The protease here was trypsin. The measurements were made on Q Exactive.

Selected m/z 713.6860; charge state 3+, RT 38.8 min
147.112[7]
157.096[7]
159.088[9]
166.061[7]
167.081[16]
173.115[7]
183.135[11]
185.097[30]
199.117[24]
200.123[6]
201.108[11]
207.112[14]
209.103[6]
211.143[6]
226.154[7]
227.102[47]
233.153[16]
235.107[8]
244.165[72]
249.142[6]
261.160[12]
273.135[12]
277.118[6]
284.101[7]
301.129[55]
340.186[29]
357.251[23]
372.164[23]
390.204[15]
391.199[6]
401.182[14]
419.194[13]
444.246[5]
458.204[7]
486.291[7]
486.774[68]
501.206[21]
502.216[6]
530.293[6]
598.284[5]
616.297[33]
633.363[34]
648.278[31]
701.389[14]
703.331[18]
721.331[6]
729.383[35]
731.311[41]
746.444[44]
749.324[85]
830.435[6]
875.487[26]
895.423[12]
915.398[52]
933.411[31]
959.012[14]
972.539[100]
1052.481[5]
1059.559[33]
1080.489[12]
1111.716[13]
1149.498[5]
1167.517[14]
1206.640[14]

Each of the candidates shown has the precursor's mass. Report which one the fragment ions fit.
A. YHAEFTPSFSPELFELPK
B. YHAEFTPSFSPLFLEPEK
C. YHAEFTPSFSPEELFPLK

YHAEFTPSFSPELFELPK, choice A. Matches (b and y ions) = 20 for A, 15 for B and 17 for C.

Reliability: very high
Fragment ions: {"147.112": "y1", "244.165": "y2", "357.251": "y3", "486.291": "y4", "633.363": "y5", "746.444": "y6", "875.487": "y7", "972.539": "y8", "486.774": "y8++", "1059.559": "y9", "530.293": "y9++", "1206.640": "y10", "301.129": "b2", "372.164": "b3", "501.206": "b4", "648.278": "b5", "749.324": "b6", "933.411": "b8", "1080.489": "b9", "1167.517": "b10", "226.154": "y2-H2O", "731.311": "b6-H2O", "915.398": "b8-H2O", "458.204": "b8-H2O++", "1149.498": "b10-H2O", "273.135": "a2", "721.331": "a6", "1052.481": "a9", "207.112": "internal-SF-CO", "209.103": "internal-HA", "211.143": "internal-LP", "227.102": "internal-PE", "235.107": "internal-SF", "261.160": "internal-LF", "277.118": "internal-EF", "340.186": "internal-PEL", "390.204": "internal-ELF", "419.194": "internal-PSFS", "616.297": "internal-PELFE", "729.383": "internal-PELFEL"}